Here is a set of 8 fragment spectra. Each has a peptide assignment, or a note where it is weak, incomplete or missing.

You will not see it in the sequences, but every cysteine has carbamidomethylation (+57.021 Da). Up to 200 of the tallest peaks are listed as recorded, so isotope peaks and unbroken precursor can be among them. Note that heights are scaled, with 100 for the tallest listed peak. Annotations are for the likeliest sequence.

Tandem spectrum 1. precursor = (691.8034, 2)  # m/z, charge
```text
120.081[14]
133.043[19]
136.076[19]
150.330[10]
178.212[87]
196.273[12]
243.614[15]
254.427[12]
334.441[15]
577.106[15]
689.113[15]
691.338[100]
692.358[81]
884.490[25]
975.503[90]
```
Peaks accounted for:
  975.503 y8
  133.043 a1
  120.081 F immonium
Suggested sequence: CSCPTQFPMVR
Conf.: 0.60
Close rivals: none in contention
Precursor neutral mass: 1381.592 Da

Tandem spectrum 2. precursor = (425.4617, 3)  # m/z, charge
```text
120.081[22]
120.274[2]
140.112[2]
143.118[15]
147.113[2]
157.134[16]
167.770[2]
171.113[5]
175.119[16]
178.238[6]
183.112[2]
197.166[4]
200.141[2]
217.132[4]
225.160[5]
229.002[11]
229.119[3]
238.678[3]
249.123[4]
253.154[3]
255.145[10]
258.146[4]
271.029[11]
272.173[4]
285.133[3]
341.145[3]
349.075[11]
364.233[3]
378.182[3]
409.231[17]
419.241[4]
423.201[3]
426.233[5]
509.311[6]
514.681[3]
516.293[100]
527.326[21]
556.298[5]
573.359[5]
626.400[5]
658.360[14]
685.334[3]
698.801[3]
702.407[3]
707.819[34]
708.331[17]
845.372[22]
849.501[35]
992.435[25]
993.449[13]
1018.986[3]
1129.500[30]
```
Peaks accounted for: no ion series assigned
Suggested sequence: no reliable match
Precursor neutral mass: 1273.363 Da

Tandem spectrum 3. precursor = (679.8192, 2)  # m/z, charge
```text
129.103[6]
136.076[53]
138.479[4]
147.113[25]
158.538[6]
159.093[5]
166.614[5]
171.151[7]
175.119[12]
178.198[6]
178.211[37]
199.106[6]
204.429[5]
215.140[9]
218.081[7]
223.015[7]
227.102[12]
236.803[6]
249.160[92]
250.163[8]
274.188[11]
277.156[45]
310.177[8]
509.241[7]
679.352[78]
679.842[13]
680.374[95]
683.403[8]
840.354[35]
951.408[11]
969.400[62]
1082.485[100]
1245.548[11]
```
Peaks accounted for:
  1082.485 y8
  249.160 a2
  969.400 y7
  136.076 Y immonium
  277.156 b2
  840.354 y6
  147.113 y1
  1245.548 y9
  250.163 a2 13C
  129.103 y1-H2O
Suggested sequence: LYLECEQFEK
Conf.: 0.95
Close rivals: none in contention
Matched intensity: 54%; Precursor neutral mass: 1357.624 Da

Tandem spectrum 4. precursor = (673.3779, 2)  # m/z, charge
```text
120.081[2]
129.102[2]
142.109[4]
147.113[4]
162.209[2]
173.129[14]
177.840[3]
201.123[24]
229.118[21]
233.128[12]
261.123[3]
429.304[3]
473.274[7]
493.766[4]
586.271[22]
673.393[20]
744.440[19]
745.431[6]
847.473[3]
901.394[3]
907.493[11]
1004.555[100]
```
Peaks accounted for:
  1004.555 y9
  201.123 a2
  229.118 b2
  744.440 y7
  233.128 int. PY-CO
  907.493 y8
  493.766 y9-H2O^2+
  261.123 int. PY
Suggested sequence: DILPYATVGLQR
Conf.: 0.90
Close rivals: none in contention
Matched intensity: 67%; Source protein: Glycosaminoglycan xylosylkinase homolog (LOC113501840, A0A7E5WET9); Precursor neutral mass: 1344.741 Da

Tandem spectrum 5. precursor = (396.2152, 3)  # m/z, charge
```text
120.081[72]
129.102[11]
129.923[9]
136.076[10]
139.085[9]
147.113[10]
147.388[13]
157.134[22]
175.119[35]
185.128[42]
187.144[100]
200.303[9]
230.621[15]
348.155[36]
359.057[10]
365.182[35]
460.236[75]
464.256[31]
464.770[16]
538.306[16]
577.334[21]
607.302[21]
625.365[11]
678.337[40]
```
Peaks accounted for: no ion series assigned
Suggested sequence: not identified
Precursor neutral mass: 1185.624 Da

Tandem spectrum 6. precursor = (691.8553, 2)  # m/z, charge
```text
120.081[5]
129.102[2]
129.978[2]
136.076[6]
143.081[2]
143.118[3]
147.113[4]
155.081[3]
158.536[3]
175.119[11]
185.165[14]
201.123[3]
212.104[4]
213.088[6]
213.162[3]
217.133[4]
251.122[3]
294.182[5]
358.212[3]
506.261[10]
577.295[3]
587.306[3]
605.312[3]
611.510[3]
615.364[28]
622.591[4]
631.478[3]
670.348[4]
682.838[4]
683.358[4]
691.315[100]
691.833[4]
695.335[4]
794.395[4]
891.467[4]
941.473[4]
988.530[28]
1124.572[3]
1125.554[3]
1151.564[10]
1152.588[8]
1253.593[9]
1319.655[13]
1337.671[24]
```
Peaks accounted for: no ion series assigned
Suggested sequence: unknown
Precursor neutral mass: 1381.696 Da

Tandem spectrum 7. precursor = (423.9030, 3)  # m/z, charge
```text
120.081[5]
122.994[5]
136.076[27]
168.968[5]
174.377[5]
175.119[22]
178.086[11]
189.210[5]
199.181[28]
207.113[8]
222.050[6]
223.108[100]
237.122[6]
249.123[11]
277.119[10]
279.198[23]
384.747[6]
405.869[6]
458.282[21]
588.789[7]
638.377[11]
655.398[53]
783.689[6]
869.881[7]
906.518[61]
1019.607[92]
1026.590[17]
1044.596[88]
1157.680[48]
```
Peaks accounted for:
  223.108 a2
  1019.607 y8
  906.518 y7
  655.398 y5-NH3
  136.076 Y immonium
  279.198 y4^2+
  175.119 y1
  120.081 F immonium
Suggested sequence: SYISFDILRR
Conf.: 0.65
Close rivals: none in contention
Precursor neutral mass: 1268.687 Da

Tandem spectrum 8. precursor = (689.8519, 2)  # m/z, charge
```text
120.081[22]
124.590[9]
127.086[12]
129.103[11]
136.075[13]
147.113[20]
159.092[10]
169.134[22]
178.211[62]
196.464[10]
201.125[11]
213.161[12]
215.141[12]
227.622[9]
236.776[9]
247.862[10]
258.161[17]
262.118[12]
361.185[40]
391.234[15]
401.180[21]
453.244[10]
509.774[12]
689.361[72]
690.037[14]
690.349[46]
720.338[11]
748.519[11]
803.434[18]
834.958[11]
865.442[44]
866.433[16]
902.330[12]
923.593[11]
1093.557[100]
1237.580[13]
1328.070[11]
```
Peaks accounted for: no ion series assigned
Suggested sequence: unknown
Precursor neutral mass: 1377.689 Da

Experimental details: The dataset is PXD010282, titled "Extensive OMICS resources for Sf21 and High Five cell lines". Species in the dataset: Spodoptera frugiperda and Trichoplusia ni. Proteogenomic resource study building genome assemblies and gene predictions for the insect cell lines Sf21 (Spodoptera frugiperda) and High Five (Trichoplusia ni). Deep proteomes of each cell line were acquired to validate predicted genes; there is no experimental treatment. The digest was prepared with trypsin. Peaks come from MaxQuant's processed lists, in which most multiply charged fragments are given as 1+.